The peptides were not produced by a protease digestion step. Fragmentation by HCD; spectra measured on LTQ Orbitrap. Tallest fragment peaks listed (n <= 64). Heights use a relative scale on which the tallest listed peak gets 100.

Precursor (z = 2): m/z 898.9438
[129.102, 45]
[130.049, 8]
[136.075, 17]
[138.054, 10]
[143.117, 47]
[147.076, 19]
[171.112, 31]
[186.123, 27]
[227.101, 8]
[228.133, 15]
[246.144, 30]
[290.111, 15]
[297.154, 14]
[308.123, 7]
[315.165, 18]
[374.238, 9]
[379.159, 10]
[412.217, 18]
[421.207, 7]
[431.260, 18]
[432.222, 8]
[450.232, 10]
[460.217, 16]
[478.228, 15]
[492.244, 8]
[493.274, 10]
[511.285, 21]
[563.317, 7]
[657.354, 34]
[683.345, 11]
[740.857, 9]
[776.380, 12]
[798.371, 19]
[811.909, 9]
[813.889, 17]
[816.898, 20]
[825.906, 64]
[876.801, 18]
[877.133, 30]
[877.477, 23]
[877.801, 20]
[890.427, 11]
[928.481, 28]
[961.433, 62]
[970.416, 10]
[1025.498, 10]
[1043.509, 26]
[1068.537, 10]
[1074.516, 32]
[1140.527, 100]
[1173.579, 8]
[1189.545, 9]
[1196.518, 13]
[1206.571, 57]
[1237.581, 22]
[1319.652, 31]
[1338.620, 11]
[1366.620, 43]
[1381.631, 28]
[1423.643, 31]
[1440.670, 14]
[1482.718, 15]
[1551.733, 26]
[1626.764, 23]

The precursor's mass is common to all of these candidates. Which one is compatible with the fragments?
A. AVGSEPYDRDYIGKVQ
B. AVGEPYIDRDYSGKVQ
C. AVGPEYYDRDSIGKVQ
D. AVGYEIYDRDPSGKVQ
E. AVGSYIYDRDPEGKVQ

The answer is AVGSYIYDRDPEGKVQ, option E. Totals of matched b and y ions: 15 for A, 13 for B, 13 for C, 13 for D and 24 for E.

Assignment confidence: 0.99
Peak annotations:
y_1-NH3 130.05
Imm-Y 136.08
a_2 143.12
y_1 147.08
b_2 171.11
int(GK) 186.12
int(PE) 227.10
b_3 228.13
y_2 246.14
int(GSY-H2O) 290.11
b_4-H2O 297.15
int(GSY) 308.12
b_4 315.17
y_3 374.24
int(PEGK) 412.22
int(GSYI) 421.21
y_4 431.26
a_5 450.23
b_5-H2O 460.22
b_5 478.23
int(PEGKV) 511.29
y_6 657.35
b_14²⁺ 776.38
y_14²⁺ 813.89
b_15-H2O²⁺ 816.90
b_15²⁺ 825.91
parent-NH3²⁺ 890.43
y_8 928.48
b_9 1025.50
y_9 1043.51
b_10 1140.53
y_10-NH3 1189.55
y_10 1206.57
b_11 1237.58
y_11 1319.65
a_12 1338.62
b_12 1366.62
b_13 1423.64
y_12 1482.72
b_14 1551.73
y_14 1626.76